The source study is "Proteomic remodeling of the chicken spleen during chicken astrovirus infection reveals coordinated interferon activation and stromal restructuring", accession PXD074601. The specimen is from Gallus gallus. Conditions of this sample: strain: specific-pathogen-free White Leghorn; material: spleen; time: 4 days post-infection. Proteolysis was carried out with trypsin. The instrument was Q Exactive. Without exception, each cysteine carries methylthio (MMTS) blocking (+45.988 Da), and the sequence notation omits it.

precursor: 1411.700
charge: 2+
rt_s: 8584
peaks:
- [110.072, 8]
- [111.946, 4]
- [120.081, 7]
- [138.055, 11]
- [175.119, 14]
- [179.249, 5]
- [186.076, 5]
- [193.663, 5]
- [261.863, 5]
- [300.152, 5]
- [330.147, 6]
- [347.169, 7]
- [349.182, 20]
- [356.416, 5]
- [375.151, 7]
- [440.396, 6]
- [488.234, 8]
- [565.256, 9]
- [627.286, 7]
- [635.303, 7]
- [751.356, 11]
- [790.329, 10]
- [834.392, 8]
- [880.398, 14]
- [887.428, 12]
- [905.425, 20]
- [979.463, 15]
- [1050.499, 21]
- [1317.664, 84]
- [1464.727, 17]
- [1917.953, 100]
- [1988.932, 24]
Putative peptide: TSGELFAQAPVEQFPGIAVESVTDSSR
Certainty: 99%
Bond coverage: 14 of 26
Precursor neutral mass: 2821.385 Da
Stretches of unproven order: T1-E4, A7-Q8, P10-Q13, P15-I17, S21-V22, T23-D24
Annotated peaks:
| m/z | ion |
|---|---|
| 120.08 | immonium F |
| 175.12 | y1 |
| 300.15 | int. GEL |
| 347.17 | int. FAQ |
| 349.18 | y3 |
| 375.15 | b4 |
| 488.23 | b5 |
| 565.26 | y5 |
| 635.30 | b6 |
| 751.36 | y7 |
| 834.39 | b8 |
| 880.40 | y8 |
| 887.43 | b9-H2O |
| 905.43 | b9 |
| 979.46 | y9 |
| 1050.50 | y10 |
| 1317.66 | y13 |
| 1464.73 | y14 |
| 1917.95 | y18 |